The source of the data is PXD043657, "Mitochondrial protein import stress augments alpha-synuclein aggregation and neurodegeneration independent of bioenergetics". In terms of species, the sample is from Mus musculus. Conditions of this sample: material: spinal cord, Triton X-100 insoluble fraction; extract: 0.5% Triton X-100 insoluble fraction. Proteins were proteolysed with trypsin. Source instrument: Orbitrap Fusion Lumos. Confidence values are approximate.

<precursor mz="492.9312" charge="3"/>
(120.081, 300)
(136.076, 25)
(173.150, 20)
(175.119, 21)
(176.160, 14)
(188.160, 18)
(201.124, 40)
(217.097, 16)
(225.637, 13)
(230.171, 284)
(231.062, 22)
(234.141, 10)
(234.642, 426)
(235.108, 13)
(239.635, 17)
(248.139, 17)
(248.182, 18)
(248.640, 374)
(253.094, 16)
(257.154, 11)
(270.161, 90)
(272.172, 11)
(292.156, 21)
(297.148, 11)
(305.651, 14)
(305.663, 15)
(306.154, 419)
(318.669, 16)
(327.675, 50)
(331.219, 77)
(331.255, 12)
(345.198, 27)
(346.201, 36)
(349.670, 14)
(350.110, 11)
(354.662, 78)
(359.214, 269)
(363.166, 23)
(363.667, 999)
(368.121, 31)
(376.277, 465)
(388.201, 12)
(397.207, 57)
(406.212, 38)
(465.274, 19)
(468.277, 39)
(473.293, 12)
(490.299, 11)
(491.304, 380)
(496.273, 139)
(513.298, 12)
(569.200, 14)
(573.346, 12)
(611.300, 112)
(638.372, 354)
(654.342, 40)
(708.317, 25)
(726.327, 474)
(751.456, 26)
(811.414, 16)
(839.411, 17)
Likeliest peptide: (+229.16)-EHDDIFDK(+229.16), 99%
Monoisotopic mass: 1475.7662 Da
Matched intensity: 80%
Backbone bonds with an ion: 7 of 7
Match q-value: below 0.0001
Neutral mass: 1475.772 Da
Fragment assignments:
mz,ion
120.081,immonium F
230.171,intact tag
231.062,internal DD
239.635,b2-H2O²⁺
248.640,b2²⁺
253.094,internal HD
297.148,b3-H2O²⁺
306.154,b3²⁺
331.219,a1
354.662,b4-H2O²⁺
359.214,b1
363.667,b4²⁺
368.121,internal HDD
376.277,y1
468.277,a2
473.293,y2-H2O
491.304,y2
496.273,b2
611.300,b3
638.372,y3
708.317,b4-H2O
726.327,b4
751.456,y4
811.414,a5
839.411,b5